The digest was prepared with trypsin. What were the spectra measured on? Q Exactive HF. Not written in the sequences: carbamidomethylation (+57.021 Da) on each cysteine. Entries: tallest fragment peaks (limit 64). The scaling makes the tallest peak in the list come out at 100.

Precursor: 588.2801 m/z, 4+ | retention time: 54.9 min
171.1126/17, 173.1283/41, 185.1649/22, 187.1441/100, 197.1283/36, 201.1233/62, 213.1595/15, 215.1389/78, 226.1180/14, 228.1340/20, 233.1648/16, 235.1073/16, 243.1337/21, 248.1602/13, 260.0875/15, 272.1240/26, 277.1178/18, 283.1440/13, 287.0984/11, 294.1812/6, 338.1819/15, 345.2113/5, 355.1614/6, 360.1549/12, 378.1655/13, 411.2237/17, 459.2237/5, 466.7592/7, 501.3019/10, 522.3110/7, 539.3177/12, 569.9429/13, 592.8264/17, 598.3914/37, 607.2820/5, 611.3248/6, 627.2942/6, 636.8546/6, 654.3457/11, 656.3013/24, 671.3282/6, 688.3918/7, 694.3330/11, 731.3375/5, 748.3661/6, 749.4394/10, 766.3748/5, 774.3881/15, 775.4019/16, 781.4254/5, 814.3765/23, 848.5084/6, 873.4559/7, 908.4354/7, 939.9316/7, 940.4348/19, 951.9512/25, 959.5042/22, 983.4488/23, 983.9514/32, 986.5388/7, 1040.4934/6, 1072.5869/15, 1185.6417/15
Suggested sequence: AAELSGDFKELM[+15.9949]DLCDKYTK
Chance of being right: 90%
Other candidates: none found
PTMs: oxidation on M12; Molecular formula: C101H160N24O36S2; Cleavages seen: 8 of 19; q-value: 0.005; Residues whose order the peaks leave open: A1-E3, G6-L14, T19-K20
Labelled peaks:
  248.1602 y2 +TK
  411.2237 y3 +Y
  539.3177 y4 +K
  654.3457 y5 +D
  814.3765 y6 +C
  939.9316 y15^2
  983.4488 y16^2 +S
  272.1240 b3 +AAE
  983.9514 y16^2 M+1